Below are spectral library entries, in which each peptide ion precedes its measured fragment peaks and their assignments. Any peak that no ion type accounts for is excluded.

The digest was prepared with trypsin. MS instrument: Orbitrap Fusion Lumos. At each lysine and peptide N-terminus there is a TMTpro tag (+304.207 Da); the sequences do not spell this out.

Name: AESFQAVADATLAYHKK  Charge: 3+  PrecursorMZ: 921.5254
305.214 = 29 <whole tag> / 376.251 = 53 <b1>
451.319 = 82 <y1> / 505.293 = 44 <b2>
510.846 = 42 <y3^2> / 592.324 = 38 <b3>
592.377 = 43 <y4^2> / 627.896 = 39 <y5^2>
684.437 = 56 <y6^2> / 739.397 = 32 <b4>
770.480 = 47 <y8^2> / 863.514 = 24 <y10^2>
867.453 = 55 <b5> / 883.625 = 64 <y2>
915.521 = 23 <p-H2O^3> / 938.486 = 100 <b6>
1020.683 = 65 <y3> / 1037.558 = 64 <b7>
1108.593 = 25 <b8> / 1183.749 = 54 <y4>
1223.621 = 60 <b9> / 1254.791 = 34 <y5>
1367.870 = 25 <y6> / 1726.023 = 29 <y10>
Est. probability: 0.99

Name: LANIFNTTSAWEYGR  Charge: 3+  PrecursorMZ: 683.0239
120.080 = 34 <imm. F> / 262.118 = 4 <FN internal>
305.214 = 8 <whole tag> / 390.304 = 5 <a1>
395.203 = 17 <y3> / 418.298 = 17 <b1>
489.335 = 18 <b2> / 524.244 = 12 <y4>
575.384 = 6 <a3> / 603.378 = 100 <b3>
688.465 = 9 <a4> / 710.324 = 17 <y5>
716.462 = 47 <b4> / 781.362 = 11 <y6>
863.531 = 13 <b5> / 868.393 = 27 <y7>
969.441 = 17 <y8> / 1070.488 = 9 <y9>
1166.523 = 6 <y10-H2O> / 1167.506 = 9 <y10-NH3>
1184.529 = 14 <y10>
Est. probability: 0.99

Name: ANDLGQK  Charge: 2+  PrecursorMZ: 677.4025
305.214 = 21 <whole tag> / 348.257 = 10 <a1>
376.252 = 34 <b1> / 451.320 = 48 <y1>
490.294 = 19 <b2> / 562.350 = 5 <y2-NH3>
579.378 = 15 <y2> / 605.321 = 100 <b3>
636.400 = 65 <y3> / 668.396 = 12 <p-H2O^2>
668.890 = 22 <p-NH3^2> / 690.407 = 6 <a4>
718.406 = 43 <b4> / 749.483 = 53 <y4>
775.426 = 24 <b5> / 846.501 = 4 <y5-H2O>
864.508 = 11 <y5> / 875.490 = 11 <a6>
903.484 = 31 <b6> / 978.552 = 33 <y6>
Est. probability: 0.99

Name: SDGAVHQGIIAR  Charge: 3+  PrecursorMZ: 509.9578
110.071 = 78 <imm. H> / 175.119 = 22 <y1>
229.129 = 5 <y2-NH3> / 246.156 = 7 <y2>
266.125 = 12 <HQ internal> / 299.172 = 7 <QGI internal>
342.214 = 7 <y3-NH3> / 359.240 = 8 <y3>
397.736 = 32 <y7^2> / 436.234 = 7 <b6^2>
472.324 = 8 <y4> / 500.263 = 9 <b7^2>
507.275 = 21 <b2> / 528.772 = 13 <b8^2>
529.345 = 84 <y5> / 564.296 = 35 <b3>
607.339 = 28 <a4> / 635.333 = 100 <b4>
640.378 = 22 <y6-NH3> / 657.404 = 100 <y6>
706.407 = 19 <a5> / 734.401 = 82 <b5>
794.461 = 46 <y7> / 893.532 = 9 <y8>
1021.587 = 8 <y10> / 1136.619 = 6 <y11>
Est. probability: 0.99

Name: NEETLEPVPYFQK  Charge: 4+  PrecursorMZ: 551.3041
120.081 = 47 <imm. F> / 169.133 = 19 <PV-CO internal>
197.128 = 14 <PV internal> / 233.128 = 68 <PY-CO internal>
261.123 = 46 <PY internal> / 408.190 = 14 <PYF internal>
419.258 = 32 <b1> / 451.320 = 100 <y1>
493.785 = 62 <y5^2> / 520.303 = 12 <a2>
548.300 = 65 <b2> / 562.352 = 32 <y2-NH3>
579.378 = 64 <y2> / 677.342 = 67 <b3>
726.447 = 70 <y3> / 760.379 = 60 <b4-H2O>
778.390 = 74 <b4> / 889.511 = 19 <y4>
891.473 = 21 <b5> / 986.565 = 33 <y5>
1002.502 = 11 <b6-H2O> / 1020.515 = 36 <b6>
Est. probability: 0.99